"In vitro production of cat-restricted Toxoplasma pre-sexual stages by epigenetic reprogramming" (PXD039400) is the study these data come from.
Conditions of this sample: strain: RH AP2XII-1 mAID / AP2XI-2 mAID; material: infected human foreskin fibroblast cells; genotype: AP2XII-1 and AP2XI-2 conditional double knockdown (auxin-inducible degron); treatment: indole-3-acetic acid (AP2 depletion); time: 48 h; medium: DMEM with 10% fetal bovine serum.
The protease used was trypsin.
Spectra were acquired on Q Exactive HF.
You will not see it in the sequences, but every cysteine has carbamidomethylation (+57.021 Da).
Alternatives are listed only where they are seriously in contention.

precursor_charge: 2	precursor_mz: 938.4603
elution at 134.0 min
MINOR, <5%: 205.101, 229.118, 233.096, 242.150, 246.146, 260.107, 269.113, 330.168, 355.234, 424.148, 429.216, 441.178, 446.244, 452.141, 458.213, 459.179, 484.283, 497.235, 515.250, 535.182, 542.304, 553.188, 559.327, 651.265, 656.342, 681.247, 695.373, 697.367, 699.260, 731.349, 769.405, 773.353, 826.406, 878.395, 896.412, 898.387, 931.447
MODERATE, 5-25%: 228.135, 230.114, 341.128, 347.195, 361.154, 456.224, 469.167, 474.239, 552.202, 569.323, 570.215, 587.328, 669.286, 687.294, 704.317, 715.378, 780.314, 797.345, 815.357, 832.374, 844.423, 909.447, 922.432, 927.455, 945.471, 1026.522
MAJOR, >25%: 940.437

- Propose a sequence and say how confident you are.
  #1 TMQLLQETVQGNGETQV	0.99

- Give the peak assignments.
  205.101,a2
228.135,y2-H2O
229.118,y2-NH3
230.114,TQ internal
233.096,b2
242.150,QL internal
246.146,y2
260.107,MQ internal
330.168,y3-NH3
347.195,y3
355.234,QLL internal
361.154,b3
446.244,a4
456.224,b4-H2O
474.239,b4
515.250,y5-H2O
559.327,a5
587.328,b5
687.294,y7-NH3
697.367,b6-H2O
704.317,y7
715.378,b6
815.357,y8-NH3
826.406,b7-H2O
832.374,y8
844.423,b7
927.455,b8-H2O
931.447,y9
945.471,b8
1026.522,b9-H2O

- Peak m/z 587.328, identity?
  m/z 587.328 is labelled b5, which refers to the first 5 residues (TMQLL), charge 1+.

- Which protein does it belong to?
  cAMP-dependent protein kinase (BN1205_058750, A0A0F7UTN6, Toxoplasma gondii), residues 674 to 690; it is shared, with other genes numbering 3.